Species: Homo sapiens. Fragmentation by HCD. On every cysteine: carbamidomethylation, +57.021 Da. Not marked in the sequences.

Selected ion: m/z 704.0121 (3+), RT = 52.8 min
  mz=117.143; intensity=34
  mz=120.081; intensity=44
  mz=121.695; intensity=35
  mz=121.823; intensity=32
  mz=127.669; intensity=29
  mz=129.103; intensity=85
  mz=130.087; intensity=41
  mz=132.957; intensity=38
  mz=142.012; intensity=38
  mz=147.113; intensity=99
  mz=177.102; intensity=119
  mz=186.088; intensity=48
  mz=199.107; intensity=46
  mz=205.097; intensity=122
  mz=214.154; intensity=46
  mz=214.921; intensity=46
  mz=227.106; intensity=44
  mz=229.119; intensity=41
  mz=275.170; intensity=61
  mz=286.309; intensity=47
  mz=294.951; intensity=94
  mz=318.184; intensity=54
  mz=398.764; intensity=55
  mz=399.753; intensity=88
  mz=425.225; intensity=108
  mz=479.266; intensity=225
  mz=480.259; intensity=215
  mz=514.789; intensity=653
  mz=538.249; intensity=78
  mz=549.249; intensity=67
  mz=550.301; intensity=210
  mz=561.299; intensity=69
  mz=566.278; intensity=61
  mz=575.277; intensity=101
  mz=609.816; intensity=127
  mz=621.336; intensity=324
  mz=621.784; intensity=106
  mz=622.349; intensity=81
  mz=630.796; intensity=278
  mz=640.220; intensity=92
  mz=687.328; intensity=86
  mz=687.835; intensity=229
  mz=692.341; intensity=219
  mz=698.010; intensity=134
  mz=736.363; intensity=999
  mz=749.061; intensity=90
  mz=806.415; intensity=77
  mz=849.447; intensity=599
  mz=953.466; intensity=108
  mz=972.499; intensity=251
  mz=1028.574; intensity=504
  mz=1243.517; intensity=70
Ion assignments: 120.081 imm. F, 129.103 y1-18, 130.087 y1-17, 147.113 y1, 177.102 internal-GF-28, 186.088 internal-GQ, 205.097 internal-GF, 229.119 internal-LD, 275.170 y2, 318.184 internal-GFI, 425.225 y8^2, 479.266 y4, 480.259 y9-18^2, 550.301 y5, 609.816 y12^2, 621.336 y6, 687.835 b12^2, 698.010 precursor-18^3, 736.363 y7, 849.447 y8
Candidate: [Carbamyl]-KGFIKDCPSGQLDAAGFQK (85%)
PTMs: carbamylation on the N-terminus
Theoretical neutral mass: 2109.0313 Da
Cleavages seen: 8 of 18
Protein's organism: Homo sapiens
Order not fixed by the main ion series: K1-C7, P8-Q11, G16-F17